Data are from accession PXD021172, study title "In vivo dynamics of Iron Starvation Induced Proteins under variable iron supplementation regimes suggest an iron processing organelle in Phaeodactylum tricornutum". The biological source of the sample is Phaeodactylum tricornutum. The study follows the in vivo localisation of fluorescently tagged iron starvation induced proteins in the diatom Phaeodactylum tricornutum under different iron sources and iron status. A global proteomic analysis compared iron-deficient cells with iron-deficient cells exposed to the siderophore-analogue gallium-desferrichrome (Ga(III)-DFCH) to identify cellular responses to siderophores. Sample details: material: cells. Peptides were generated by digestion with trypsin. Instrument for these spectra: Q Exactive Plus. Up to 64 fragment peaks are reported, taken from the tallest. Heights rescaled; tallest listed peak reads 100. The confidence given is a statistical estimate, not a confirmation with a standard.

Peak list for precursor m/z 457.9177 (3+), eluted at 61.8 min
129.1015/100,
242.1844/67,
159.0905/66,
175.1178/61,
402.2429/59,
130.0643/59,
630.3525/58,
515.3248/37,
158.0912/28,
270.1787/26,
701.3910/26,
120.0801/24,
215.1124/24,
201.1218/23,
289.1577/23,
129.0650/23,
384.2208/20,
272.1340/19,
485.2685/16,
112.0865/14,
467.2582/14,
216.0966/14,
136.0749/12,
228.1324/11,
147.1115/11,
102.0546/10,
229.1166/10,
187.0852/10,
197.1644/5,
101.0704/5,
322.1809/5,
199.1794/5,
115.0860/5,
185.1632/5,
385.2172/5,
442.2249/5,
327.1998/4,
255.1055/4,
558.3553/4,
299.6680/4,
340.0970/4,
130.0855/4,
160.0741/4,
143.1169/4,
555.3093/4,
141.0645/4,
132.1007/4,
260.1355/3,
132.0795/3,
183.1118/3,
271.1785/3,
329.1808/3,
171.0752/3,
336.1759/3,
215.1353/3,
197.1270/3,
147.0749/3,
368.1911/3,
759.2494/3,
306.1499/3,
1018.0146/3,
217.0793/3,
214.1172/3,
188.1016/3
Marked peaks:
m/z 175.1178: y1
m/z 289.1577: y2
m/z 402.2429: y3
m/z 515.3248: y4
m/z 630.3525: y5
m/z 701.3910: y6
m/z 368.1911: y9^3+
m/z 270.1787: b2
m/z 384.2208: b3
m/z 485.2685: b4
m/z 158.0912: y1-NH3
m/z 272.1340: y2-NH3
m/z 385.2172: y3-NH3
m/z 467.2582: b4-H2O
m/z 129.1015: a1
m/z 242.1844: a2
m/z 188.1016: internal NT-CO
m/z 201.1218: internal DI-CO
m/z 216.0966: internal NT
m/z 228.1324: internal IN
m/z 229.1166: internal DI
m/z 329.1808: internal INT
m/z 112.0865: immonium R-NH3
m/z 159.0905: immonium W
Plausible peptides:
- (+57.02)-VINTWADIINR	70%